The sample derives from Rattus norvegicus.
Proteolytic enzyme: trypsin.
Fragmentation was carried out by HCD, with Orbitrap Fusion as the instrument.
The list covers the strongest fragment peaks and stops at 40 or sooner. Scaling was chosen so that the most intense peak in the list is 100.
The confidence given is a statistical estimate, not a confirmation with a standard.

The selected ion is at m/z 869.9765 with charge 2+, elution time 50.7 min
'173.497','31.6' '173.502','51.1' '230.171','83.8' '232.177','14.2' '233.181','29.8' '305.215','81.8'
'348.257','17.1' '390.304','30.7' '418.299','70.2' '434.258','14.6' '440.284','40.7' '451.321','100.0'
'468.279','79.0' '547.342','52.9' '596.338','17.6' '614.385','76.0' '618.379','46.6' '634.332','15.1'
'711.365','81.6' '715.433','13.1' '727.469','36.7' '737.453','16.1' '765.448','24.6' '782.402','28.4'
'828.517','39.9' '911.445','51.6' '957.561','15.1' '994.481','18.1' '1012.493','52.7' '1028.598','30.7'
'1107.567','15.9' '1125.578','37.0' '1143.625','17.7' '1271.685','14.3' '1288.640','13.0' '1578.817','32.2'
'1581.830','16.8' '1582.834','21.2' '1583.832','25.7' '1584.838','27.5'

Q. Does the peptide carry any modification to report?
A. Yes, this peptide carries a TMTpro tag on the N-terminus and a TMTpro tag on K9.

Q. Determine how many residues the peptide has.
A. Residue count: 9.

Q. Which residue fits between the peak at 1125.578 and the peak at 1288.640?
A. Measured gap 163.062 versus residue mass 163.063: a match to tyrosine (Y).

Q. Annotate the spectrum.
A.
305.215  cleaved tag
440.284  a(1)+
451.321  y(1)+
468.279  b(1)+
596.338  b(2)+
614.385  y(2)+
711.365  b(3)+
727.469  y(3)+
782.402  b(4)+
828.517  y(4)+
911.445  b(5)+
957.561  y(5)+
994.481  b(6)-H2O+
1012.493  b(6)+
1028.598  y(6)+
1107.567  b(7)-H2O+
1125.578  b(7)+
1143.625  y(7)+
1271.685  y(8)+
1288.640  b(8)+

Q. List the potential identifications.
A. (+304.21)-YQDAETLYK(+304.21), confident

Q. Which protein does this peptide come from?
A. Kinesin light chain (Klc2, A0A8I5Y868), residues 452 to 460.

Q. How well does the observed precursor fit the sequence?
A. Calculated m/z: 869.9790; error: -2.9 ppm.